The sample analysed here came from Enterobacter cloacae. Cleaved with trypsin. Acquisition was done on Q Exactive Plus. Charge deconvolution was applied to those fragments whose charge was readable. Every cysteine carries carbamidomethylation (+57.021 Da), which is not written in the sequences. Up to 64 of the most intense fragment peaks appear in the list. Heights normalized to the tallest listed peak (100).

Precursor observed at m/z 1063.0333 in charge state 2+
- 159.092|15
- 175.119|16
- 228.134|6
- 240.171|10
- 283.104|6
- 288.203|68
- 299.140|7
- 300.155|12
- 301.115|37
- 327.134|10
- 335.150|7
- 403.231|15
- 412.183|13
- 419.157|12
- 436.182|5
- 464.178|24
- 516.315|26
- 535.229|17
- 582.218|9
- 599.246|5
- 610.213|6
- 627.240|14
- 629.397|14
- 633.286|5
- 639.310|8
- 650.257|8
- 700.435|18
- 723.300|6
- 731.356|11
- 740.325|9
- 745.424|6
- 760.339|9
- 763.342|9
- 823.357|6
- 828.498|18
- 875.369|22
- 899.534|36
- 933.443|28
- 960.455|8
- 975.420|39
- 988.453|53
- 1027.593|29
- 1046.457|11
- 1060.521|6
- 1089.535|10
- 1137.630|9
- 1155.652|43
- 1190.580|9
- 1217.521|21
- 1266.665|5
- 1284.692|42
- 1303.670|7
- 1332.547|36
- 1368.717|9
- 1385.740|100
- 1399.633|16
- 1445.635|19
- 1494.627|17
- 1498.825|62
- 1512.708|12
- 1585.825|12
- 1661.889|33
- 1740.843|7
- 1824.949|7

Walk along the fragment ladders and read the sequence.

The precursor at m/z 1063.0333 with charge 2+ has a neutral mass of 2124.052 Da.

Beginning at water plus a proton (19.018), read the y ions from the C-terminus:
y1 175.119: +156.101 = R
y2 288.203: +113.084 = L/I
y3 403.231: +115.028 = D
y4 516.315: +113.084 = L/I
y5 629.397: +113.082 = L/I
y6 700.435: +71.038 = A
y7 828.498: +128.063 = Q
y8 899.534: +71.036 = A
y9 1027.593: +128.059 = Q
y10 1155.652: +128.059 = Q
y11 1284.692: +129.040 = E
y12 1385.740: +101.048 = T
y13 1498.825: +113.085 = L/I
y14 1661.889: +163.064 = Y
y15 1824.949: +163.060 = Y
The whole peptide (MH+) lies 300.11 above the last y ion, matching possibly H + Y, or N + W (order not shown)

b-ion ladder, read starting at the N-terminus, from a single proton (1.007):
b 301.115: +300.108 = possibly H + Y, or N + W (order not shown)
b 464.178: +163.063 = Y
b 627.240: +163.062 = Y
b 740.325: +113.085 = L/I

So far the sequence reads <300.108>YYLTEQQAQALLDLR, with masses in place of the unread parts. Any L could be I.

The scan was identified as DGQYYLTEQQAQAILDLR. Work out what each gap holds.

300.108 Da is DGQ, whose residues add up to 300.107.
The peptide's calculated mass is 2124.049 Da.

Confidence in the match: 99%
Ions assigned:
- 175.119: y1
- 283.104: b3-H2O
- 288.203: y2
- 299.140: int YY-CO
- 301.115: b3
- 327.134: int YY
- 403.231: y3
- 436.182: a4
- 464.178: b4
- 516.315: y4
- 599.246: a5
- 610.213: b5-NH3
- 627.240: b5
- 629.397: y5
- 700.435: y6
- 723.300: b6-NH3
- 740.325: b6
- 823.357: b7-H2O
- 828.498: y7
- 899.534: y8
- 1027.593: y9
- 1137.630: y10-H2O
- 1155.652: y10
- 1284.692: y11
- 1368.717: y12-NH3
- 1385.740: y12
- 1498.825: y13
- 1661.889: y14
- 1824.949: y15